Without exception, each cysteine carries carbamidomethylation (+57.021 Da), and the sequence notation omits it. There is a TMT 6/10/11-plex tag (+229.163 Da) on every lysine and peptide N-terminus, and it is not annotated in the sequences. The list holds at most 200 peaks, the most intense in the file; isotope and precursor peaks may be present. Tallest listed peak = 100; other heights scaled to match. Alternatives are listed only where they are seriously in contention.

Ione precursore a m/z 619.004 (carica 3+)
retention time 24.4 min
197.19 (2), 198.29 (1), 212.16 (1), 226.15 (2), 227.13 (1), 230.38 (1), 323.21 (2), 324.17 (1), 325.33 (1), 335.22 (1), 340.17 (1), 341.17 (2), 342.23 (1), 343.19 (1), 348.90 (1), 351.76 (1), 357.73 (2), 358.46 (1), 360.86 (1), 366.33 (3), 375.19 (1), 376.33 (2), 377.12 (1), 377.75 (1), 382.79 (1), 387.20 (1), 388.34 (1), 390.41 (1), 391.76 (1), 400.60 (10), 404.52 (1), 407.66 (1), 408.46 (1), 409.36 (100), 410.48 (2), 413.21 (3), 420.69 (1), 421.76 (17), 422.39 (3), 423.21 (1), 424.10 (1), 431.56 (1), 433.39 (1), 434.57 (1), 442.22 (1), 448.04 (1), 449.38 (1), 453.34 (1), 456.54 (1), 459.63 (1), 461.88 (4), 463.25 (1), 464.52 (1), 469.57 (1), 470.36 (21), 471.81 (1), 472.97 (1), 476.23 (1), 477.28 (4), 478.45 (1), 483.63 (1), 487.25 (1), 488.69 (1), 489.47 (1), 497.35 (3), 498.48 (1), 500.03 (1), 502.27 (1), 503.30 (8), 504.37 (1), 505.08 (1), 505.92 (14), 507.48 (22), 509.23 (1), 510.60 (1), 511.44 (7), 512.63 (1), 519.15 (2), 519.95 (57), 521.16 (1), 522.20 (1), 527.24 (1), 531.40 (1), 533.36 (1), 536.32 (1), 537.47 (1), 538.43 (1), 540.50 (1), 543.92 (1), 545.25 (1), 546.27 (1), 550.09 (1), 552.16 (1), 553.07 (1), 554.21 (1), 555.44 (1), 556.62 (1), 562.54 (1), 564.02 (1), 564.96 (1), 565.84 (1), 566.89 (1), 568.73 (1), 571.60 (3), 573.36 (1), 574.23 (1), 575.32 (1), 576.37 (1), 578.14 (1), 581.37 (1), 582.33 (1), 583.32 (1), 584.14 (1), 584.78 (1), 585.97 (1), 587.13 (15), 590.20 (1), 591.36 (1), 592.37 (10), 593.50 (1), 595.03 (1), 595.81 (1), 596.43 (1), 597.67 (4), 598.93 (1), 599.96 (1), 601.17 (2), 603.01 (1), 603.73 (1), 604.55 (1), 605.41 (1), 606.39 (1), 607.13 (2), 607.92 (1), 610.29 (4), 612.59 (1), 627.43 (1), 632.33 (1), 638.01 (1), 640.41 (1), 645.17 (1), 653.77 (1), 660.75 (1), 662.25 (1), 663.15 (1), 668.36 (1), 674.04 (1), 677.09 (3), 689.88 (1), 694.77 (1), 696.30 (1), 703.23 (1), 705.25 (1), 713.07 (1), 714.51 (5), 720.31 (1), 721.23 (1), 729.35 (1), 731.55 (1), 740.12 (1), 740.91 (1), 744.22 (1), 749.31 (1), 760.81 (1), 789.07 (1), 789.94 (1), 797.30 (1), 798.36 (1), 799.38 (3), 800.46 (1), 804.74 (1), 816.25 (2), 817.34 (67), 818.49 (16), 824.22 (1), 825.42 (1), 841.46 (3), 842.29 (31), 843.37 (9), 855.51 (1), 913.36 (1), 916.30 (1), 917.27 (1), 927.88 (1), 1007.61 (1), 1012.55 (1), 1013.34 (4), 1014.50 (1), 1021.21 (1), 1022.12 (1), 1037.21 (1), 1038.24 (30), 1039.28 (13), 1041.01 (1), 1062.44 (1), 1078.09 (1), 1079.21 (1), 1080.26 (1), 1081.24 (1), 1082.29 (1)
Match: TGDPNQPVPQDTK (99%)
Elemental formula: C74[13C]8H133N19[15N]2O27; Monoisotopic mass: 1853.9889 Da; Matched intensity: 72%; Backbone bonds with an ion: 7 of 12; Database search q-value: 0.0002; Measured neutral mass: 1853.990 Da
Assignments: 376.33 [y1+]; 409.36 [y5++]; 421.76 [b6++]; 470.36 [b7++]; 477.28 [y2+]; 478.45 [y2+ iso1]; 503.30 [b3+]; 504.37 [b3+ iso1]; 507.48 [y7++]; 519.95 [b8++]; 592.37 [y3+]; 593.50 [y3+ iso1]; 677.09 [y10++]; 799.38 [y5-H2O+]; 800.46 [y5-H2O+ iso1]; 817.34 [y5+]; 818.49 [y5+ iso1]; 842.29 [b6+]; 843.37 [b6+ iso1]; 1013.34 [y7+]; 1014.50 [y7+ iso1]; 1038.24 [b8+]; 1039.28 [b8+ iso1]

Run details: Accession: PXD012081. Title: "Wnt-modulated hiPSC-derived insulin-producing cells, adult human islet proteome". The sample is from Homo sapiens. Sample conditions: run type: fraction series; material: hiPSC-derived pancreatic endocrine cells and adult pancreatic islets (mixed in TMT pool); extract: basic pH reversed-phase peptide fraction. Digestion protease: trypsin. Acquisition: CID on Orbitrap Fusion. The fragment scans are low resolution (about ±0.5 m/z).